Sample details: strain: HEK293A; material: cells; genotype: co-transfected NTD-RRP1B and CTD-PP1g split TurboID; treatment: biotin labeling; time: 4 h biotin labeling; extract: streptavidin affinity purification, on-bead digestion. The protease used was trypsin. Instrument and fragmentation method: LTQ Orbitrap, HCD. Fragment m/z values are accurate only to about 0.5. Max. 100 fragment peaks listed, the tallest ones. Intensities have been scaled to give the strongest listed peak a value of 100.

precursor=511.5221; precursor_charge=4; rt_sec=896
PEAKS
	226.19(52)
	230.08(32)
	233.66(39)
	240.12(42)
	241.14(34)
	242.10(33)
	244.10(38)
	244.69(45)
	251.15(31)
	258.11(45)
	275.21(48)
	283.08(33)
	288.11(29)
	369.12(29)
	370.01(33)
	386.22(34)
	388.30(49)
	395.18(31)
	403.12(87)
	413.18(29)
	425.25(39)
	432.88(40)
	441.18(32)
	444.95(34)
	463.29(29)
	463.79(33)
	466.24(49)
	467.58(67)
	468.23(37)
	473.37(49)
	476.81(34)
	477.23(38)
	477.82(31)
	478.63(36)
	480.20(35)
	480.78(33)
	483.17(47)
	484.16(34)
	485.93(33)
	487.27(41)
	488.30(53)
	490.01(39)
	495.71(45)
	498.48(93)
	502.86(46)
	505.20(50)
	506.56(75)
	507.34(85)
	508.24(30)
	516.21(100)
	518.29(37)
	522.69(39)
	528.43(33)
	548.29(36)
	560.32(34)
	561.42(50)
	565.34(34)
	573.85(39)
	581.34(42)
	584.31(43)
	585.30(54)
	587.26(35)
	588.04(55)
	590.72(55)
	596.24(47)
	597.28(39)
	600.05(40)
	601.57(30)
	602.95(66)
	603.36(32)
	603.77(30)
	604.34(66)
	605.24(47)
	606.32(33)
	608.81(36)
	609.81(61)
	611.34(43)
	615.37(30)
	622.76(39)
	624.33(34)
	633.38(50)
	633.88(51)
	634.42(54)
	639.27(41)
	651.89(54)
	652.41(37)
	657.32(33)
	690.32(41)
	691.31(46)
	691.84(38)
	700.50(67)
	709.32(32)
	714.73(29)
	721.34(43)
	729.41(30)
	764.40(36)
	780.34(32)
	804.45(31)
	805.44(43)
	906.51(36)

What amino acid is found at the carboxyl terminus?
Lysine, i.e. K.

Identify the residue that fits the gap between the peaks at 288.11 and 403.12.
The spacing comes out at 115.01. That corresponds to aspartate (D), residue mass 115.03.

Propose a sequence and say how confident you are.
MRDLSSSEKQEHVKLQK
Chance of being right: 99%

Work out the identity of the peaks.
y(4)+ or b(4)+ (516.21) | b(3)+ (403.12) | y(10)++ (633.88) | y(8)++ (505.20) | y(3)+ (388.30) | y(2)+ (275.21) | b(6)+ (690.32) | y(13)++ or b(13)++ (764.40) | y(5)+ (615.37) | b(12)++ (714.73) | b(2)+ (288.11)

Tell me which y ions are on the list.
y2, y3, y5, y8 and y10.

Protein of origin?
Dynactin subunit 1 (DCTN1, Q14203), residues 377 to 393.

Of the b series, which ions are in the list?
b2, b3, b6 and b12.

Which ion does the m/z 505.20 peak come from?
Ion y(8)++ is the peak at m/z 505.20: the last 8 residues (QEHVKLQK), charge 2+.